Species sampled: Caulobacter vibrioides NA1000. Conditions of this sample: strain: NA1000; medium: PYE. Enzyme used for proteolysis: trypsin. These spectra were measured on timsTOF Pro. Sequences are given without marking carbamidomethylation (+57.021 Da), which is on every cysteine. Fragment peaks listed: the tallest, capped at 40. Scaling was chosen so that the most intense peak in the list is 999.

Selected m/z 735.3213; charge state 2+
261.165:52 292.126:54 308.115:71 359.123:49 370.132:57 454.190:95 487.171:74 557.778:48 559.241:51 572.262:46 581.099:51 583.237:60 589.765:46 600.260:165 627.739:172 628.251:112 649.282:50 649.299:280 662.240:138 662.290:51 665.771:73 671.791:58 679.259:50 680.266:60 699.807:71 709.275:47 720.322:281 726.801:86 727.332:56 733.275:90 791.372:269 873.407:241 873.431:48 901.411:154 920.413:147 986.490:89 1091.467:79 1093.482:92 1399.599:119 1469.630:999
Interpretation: AGYSGNEAAAEACAK, probability 0.99
Mods: only the fixed ones
Elemental formula: C59H92N18O24S
Calculated monoisotopic mass: 1468.6253 Da
Bond coverage: 7 of 14
Taxon: Caulobacter vibrioides
Measured neutral mass: 1468.628 Da
Peptide ends: one end was not made by the enzyme
Residues whose order the peaks leave open: G2-Y3, G5-N6, A10-K15
Ion assignments: 1469.630 is prec+, 720.322 is y7+, 649.299 is y6+, 791.372 is y8+, 920.413 is y9+, 662.240 is b7-NH3+, 733.275 is b8-NH3+, 726.801 is prec-NH3++, 1091.467 is y11+, 699.807 is y14++, 292.126 is b3+, 662.290 is y13-H2O++, 679.259 is b7+, 589.765 is y12++